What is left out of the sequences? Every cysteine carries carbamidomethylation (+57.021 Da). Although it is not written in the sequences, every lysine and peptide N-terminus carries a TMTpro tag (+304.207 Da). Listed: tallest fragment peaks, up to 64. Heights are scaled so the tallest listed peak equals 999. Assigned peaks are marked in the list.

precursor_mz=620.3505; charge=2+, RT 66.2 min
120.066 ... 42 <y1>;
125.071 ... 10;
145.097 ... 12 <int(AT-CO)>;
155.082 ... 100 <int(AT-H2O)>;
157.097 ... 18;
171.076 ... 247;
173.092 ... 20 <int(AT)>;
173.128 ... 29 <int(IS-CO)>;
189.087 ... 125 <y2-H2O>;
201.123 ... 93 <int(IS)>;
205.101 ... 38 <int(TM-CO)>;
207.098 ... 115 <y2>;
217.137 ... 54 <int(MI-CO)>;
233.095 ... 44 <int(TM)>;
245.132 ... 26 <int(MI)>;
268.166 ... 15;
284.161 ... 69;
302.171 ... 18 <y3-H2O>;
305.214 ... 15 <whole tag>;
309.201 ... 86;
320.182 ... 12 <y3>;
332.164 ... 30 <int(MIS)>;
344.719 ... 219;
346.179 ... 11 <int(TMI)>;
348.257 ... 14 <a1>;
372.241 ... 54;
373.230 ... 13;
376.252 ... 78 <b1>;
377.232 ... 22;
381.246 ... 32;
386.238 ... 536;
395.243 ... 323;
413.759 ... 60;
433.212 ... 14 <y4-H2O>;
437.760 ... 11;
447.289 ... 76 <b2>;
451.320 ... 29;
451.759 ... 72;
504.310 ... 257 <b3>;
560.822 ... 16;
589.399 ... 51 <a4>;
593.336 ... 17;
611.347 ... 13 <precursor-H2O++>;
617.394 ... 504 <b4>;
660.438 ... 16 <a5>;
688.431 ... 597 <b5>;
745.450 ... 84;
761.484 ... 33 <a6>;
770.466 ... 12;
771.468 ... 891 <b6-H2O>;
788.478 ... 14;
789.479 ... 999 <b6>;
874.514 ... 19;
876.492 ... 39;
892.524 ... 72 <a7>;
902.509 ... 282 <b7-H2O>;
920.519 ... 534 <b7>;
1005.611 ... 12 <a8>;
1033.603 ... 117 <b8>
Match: AAGLATMIST (high, 99%)
Calculated monoisotopic mass: 1238.6865 Da; Mass error: -0.1 ppm; Matched intensity: 73%; Species: Mus musculus

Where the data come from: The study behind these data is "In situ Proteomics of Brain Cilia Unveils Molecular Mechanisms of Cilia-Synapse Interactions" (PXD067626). The sample analysed here came from Mus musculus. Sample conditions: extract: streptavidin-enriched biotinylated proteins; fraction: fraction 7. Digestion of the proteins employed trypsin. The data were collected using HCD fragmentation.